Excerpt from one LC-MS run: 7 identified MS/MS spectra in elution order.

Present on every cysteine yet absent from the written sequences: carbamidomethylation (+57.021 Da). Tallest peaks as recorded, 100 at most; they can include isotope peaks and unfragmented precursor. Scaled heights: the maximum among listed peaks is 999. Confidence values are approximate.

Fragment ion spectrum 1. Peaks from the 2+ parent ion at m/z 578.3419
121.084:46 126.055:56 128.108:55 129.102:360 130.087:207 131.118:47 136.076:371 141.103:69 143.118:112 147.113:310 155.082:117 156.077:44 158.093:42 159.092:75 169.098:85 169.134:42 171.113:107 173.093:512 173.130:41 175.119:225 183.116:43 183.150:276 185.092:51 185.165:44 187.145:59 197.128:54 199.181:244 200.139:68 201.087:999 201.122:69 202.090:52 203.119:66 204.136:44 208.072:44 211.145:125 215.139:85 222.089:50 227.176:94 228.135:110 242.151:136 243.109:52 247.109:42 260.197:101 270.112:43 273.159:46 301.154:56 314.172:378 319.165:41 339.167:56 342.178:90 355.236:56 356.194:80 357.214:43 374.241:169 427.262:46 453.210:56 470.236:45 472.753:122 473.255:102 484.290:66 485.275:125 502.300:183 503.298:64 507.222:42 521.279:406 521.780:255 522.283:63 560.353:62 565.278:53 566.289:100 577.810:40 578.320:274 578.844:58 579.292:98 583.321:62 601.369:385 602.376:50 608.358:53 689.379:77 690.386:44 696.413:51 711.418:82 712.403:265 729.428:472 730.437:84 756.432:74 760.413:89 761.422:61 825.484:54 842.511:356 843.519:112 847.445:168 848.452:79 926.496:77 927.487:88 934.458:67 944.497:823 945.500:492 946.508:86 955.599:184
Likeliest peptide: AELLQVQNIK
Confidence: 0.99
Formula: C51H90N14O16; Precursor neutral mass: 1154.669 Da
Peak assignments:
201.09: b2
173.09: a2
729.43: y6
601.37: y5
314.17: b3
129.10: y1-H2O
842.51: y7
147.11: y1
712.40: y6-NH3
130.09: y1-NH3
955.60: y8
502.30: y4
374.24: y3
485.28: y4-NH3
843.52: y7 M+1
260.20: y2
342.18: internal VQN
730.44: y6 M+1
356.19: internal QVQ
484.29: y4-H2O
355.24: internal LLQ
825.48: y7-NH3
202.09: b2 M+1
602.38: y5 M+1
470.24: internal QVQN
357.21: y3-NH3

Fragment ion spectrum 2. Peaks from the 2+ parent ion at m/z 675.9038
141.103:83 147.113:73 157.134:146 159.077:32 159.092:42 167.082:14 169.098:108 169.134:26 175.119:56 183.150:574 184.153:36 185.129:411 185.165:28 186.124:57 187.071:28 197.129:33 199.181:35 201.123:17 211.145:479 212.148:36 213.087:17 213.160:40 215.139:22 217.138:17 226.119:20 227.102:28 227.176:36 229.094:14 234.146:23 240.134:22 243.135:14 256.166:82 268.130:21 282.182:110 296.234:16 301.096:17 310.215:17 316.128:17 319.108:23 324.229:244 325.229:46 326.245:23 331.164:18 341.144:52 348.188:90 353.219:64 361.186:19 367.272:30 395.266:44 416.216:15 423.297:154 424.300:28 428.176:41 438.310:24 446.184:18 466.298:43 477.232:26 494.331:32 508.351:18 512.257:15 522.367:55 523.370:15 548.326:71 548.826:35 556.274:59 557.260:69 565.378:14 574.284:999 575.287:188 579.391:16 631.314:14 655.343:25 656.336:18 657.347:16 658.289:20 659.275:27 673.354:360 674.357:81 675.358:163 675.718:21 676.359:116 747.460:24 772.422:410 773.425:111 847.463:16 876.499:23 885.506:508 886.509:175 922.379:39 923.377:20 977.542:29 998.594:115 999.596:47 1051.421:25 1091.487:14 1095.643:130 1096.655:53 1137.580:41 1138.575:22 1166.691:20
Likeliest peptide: LAAPIIVVPENSK
Confidence: 0.99
Formula: C62H107N15O18; Precursor neutral mass: 1349.793 Da
Peak assignments:
574.28: y5
183.15: internal PI-CO
885.51: y8
211.15: internal PI
185.13: b2
772.42: y7
673.35: y6
324.23: internal PII
575.29: y5 M+1
886.51: y8 M+1
423.30: internal PIIV
157.13: a2
1095.64: y10
998.59: y9
773.43: y7 M+1
282.18: internal API
169.10: internal AP
348.19: y3
141.10: internal AP-CO
256.17: b3
674.36: y6 M+1
147.11: y1
548.33: y10++
557.26: y5-NH3
353.22: b4
556.27: y5-H2O
522.37: internal PIIVV
1096.66: y10 M+1
341.14: internal PEN
999.60: y9 M+1
325.23: internal PII M+1
395.27: internal APII
428.18: internal PENS
213.16: internal IV
212.15: internal PI M+1
227.18: internal II
184.15: internal PI-CO M+1
199.18: internal II-CO
548.83: y10++ M+1
197.13: internal VP
227.10: internal PE
424.30: internal PIIV M+1
185.17: internal IV-CO
169.13: internal VP-CO
477.23: y4
655.34: y6-H2O
234.15: y2
326.25: internal IIV
240.13: internal AAP
1166.69: y11
331.16: y3-NH3
579.39: b6
523.37: internal PIIVV M+1

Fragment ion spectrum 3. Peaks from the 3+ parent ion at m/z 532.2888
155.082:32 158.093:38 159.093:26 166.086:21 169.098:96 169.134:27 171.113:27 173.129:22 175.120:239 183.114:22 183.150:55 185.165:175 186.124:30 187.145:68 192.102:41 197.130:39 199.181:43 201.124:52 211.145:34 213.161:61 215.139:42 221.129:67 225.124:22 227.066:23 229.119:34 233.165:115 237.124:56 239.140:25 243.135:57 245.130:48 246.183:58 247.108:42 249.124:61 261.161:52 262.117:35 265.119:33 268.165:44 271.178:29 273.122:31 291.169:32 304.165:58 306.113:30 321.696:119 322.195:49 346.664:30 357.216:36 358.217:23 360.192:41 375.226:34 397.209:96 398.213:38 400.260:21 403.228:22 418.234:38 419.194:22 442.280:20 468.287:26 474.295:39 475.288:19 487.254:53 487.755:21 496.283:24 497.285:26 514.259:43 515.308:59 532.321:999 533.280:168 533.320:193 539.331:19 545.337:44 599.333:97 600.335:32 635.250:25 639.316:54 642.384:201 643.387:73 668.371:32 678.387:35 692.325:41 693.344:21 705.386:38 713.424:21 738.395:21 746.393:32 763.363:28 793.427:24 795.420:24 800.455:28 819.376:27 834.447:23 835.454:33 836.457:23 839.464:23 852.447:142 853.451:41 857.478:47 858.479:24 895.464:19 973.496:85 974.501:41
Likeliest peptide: YTLFNVGSAPAVEVK
Confidence: 0.99
Formula: C74H115N17O22; Precursor neutral mass: 1593.845 Da
Peak assignments:
642.38: y6
321.70: y6++
397.21: internal PAVE
643.39: y6 M+1
246.18: y2
237.12: a2
639.32: b5
322.20: y6++ M+1
857.48: y9
545.34: y5
268.17: internal PAV
247.11: b2-H2O
360.19: b3-H2O
474.30: y4
398.21: internal PAVE M+1
357.22: y7++
375.23: y3
265.12: b2
800.46: y8
496.28: internal PAVEV
858.48: y9 M+1
839.46: y9-H2O
713.42: y7
738.40: b6

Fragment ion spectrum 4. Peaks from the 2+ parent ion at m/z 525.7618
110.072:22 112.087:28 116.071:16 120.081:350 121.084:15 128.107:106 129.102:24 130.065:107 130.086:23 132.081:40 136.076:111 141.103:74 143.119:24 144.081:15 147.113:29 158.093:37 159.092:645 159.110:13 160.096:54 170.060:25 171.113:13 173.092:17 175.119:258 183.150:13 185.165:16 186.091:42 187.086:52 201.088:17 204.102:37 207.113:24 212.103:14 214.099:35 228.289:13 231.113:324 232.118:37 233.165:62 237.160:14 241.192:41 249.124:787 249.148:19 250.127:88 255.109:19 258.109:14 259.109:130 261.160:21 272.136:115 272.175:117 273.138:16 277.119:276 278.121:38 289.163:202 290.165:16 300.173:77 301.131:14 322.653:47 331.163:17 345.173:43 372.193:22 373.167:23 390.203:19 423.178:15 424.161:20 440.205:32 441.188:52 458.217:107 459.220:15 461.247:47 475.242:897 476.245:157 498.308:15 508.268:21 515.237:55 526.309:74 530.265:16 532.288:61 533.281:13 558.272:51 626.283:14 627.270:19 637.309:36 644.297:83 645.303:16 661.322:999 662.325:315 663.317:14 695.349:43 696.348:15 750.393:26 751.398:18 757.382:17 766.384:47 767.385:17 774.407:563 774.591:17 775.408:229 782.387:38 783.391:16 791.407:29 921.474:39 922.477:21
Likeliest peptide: EFLWWNR
Confidence: 0.99
Formula: C52H67N13O11; Precursor neutral mass: 1049.509 Da
Peak assignments:
661.32: y4
475.24: y3
249.12: a2
159.09: imm W
774.41: y5
120.08: imm F
662.33: y4 M+1
277.12: b2
175.12: y1
775.41: y5 M+1
289.16: y2
476.25: y3 M+1
259.11: b2-H2O
272.18: internal LW-CO
272.14: y2-NH3
458.22: y3-NH3
250.13: a2 M+1
644.30: y4-NH3
300.17: internal LW
233.17: internal FL-CO
160.10: imm W M+1
558.27: b4-H2O
322.65: y4-NH3++
345.17: internal WW-CO
921.47: y6
278.12: b2 M+1
158.09: y1-NH3
112.09: imm R-NH3
373.17: internal WW
372.19: b3-H2O
261.16: internal FL
922.48: y6 M+1
390.20: b3
331.16: y4++
757.38: y5-NH3
290.17: y2 M+1
645.30: y4-NH3 M+1
273.14: internal WN-CO
121.08: imm F M+1
459.22: y3-NH3 M+1
301.13: internal WN

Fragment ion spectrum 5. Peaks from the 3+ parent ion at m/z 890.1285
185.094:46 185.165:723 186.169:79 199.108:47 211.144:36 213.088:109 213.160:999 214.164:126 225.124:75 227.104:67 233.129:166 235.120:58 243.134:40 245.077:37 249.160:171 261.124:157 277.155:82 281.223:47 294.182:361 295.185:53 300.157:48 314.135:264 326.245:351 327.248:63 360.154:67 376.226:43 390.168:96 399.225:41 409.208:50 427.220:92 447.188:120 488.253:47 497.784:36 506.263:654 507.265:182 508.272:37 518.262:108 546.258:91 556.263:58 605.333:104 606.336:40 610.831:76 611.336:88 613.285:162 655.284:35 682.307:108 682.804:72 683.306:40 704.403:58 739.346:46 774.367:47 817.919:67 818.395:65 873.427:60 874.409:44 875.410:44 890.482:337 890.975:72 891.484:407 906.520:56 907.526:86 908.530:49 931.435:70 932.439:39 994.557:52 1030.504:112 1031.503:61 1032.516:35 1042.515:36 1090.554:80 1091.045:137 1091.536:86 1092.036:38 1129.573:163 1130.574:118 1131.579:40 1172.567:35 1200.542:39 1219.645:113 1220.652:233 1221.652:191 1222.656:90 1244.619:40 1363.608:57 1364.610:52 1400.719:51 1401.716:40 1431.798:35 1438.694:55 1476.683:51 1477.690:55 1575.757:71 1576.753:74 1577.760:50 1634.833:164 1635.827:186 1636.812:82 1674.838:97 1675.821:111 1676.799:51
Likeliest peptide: IVLYPYEGVPHGYAEYIVVPDFK
Confidence: 0.99
Formula: C131H186N26O34; Precursor neutral mass: 2667.364 Da
Peak assignments:
213.16: b2
185.17: a2
506.26: y4
294.18: y2
326.25: b3
1635.83: y14 M+1
507.27: y4 M+1
233.13: internal YP-CO
1634.83: y14
261.12: internal YP
214.16: b2 M+1
447.19: internal PYEG
213.09: internal PD
605.33: y5
390.17: internal PYE
546.26: internal PYEGV
277.16: y2-NH3
1090.55: y19++
186.17: a2 M+1
360.15: internal PDF
817.92: y14++
327.25: b3 M+1
235.12: internal PH
704.40: y6
295.19: y2 M+1
1400.72: y12
409.21: y3
488.25: y4-H2O
185.09: internal PD-CO
376.23: internal VLY
1401.72: y12 M+1
606.34: y5 M+1
508.27: y4 M+2
655.28: internal PHGYAE

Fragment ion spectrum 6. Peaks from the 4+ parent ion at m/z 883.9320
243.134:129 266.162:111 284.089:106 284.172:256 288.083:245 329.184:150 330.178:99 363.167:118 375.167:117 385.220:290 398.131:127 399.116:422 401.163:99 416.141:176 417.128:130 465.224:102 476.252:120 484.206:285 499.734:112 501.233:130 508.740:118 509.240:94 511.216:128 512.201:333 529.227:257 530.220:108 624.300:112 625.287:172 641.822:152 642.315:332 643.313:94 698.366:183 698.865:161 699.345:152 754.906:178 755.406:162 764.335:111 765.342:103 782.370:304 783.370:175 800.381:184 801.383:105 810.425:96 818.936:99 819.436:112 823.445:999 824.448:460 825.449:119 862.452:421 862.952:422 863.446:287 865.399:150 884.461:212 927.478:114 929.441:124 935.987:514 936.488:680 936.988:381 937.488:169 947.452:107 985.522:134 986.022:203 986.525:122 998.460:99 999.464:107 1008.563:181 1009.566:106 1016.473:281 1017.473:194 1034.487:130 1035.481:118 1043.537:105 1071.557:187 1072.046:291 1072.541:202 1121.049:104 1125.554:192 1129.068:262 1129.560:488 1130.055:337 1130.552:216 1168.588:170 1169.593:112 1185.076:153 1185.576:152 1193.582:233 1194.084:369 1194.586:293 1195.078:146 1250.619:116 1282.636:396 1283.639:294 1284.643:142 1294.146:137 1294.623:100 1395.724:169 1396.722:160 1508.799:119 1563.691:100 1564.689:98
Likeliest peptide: QGDDILGTFSLEDGDVFSQLINCGKPGNAVTHK
Confidence: 0.99
Formula: C152H238N42O53S; Precursor neutral mass: 3531.699 Da
Peak assignments:
823.45: y8
936.49: y17++ M+1
935.99: y17++
1129.56: b11-H2O
824.45: y8 M+1
862.95: y16++ M+1
399.12: b4-NH3
862.45: y16++
1282.64: y12
936.99: y17++ M+2
1194.08: y22++ M+1
512.20: b5-NH3
642.32: b6
782.37: b8-H2O
1283.64: y12 M+1
1194.59: y22++ M+2
385.22: y3
863.45: y16++ M+2
1016.47: b10-H2O
1129.07: y21++
529.23: b5
284.17: y2
288.08: internal GDD
1193.58: y22++
986.02: y18++ M+1
1017.47: b10-H2O M+1
1071.56: y20++
800.38: b8
698.37: y13++
1008.56: y10
754.91: y14++
416.14: b4
783.37: b8-H2O M+1
625.29: b6-NH3
1168.59: y11
937.49: y17++ M+3
1395.72: y13
755.41: y14++ M+1
698.87: y13++ M+1
1396.72: y13 M+1
1185.08: y22-NH3++
1185.58: y22-NH3++ M+1
641.82: y12++
329.18: internal SQL
1195.08: y22++ M+3
1284.64: y12 M+2
985.52: y18++
1034.49: b10
501.23: a5
417.13: internal EDGD
243.13: internal LE
511.22: b5-H2O
398.13: b4-H2O
929.44: b9-H2O
986.53: y18++ M+2
476.25: internal FSQL
1508.80: y14
825.45: y8 M+2
363.17: internal FSQ
927.48: y17-NH3++
819.44: y15++ M+1
1169.59: y11 M+1
624.30: b6-H2O
266.16: y2-H2O
947.45: b9
284.09: b3-NH3
1009.57: y10 M+1
801.38: b8 M+1
1563.69: b15
818.94: y15++
1564.69: b15 M+1
810.43: y15-NH3++
643.31: b6 M+1

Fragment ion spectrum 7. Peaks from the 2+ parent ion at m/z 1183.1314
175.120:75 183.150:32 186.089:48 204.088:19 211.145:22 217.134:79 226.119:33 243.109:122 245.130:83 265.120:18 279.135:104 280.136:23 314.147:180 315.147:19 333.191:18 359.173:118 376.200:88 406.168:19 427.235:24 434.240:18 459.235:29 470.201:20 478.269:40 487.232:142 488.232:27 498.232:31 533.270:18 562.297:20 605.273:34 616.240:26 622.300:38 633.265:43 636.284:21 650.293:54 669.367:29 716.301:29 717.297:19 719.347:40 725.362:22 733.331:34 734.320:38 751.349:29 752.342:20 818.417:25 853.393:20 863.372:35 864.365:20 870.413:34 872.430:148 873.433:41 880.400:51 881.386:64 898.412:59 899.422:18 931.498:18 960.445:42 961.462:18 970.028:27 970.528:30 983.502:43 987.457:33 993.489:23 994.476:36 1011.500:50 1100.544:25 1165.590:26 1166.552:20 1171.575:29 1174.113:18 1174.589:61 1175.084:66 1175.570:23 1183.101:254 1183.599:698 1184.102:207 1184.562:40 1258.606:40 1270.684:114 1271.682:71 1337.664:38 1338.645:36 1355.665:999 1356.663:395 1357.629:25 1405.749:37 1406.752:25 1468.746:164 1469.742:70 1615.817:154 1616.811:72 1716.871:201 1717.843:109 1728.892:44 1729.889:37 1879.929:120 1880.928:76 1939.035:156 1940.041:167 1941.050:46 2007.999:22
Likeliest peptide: NAGAIPIGSSNLPELLVWQETR
Confidence: 0.99
Formula: C105H169N29O33; Precursor neutral mass: 2364.248 Da
Peak assignments:
314.15: b4
1940.04: y17 M+1
1939.04: y17
243.11: b3
1270.68: y10
175.12: y1
1271.68: y10 M+1
186.09: b2
1941.05: y17 M+2
1728.89: y15
719.35: y5
1729.89: y15 M+1
970.53: y17++ M+1
970.03: y17++
818.42: y6
427.24: b5
315.15: b4 M+1
931.50: y7
533.27: y4
1174.11: precursor-H2O++

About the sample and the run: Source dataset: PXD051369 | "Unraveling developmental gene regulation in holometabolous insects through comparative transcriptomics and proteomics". The sample originates from Bombyx mori. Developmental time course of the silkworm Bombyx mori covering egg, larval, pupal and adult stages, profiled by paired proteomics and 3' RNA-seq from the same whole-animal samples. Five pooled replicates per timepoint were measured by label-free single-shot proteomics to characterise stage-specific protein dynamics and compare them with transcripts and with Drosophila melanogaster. Conditions of this sample: material: whole animal; time: pupa, day 3 post-pupation; stage: pupa. Protein cleavage by trypsin. Run on Orbitrap Exploris 480, fragmented with HCD.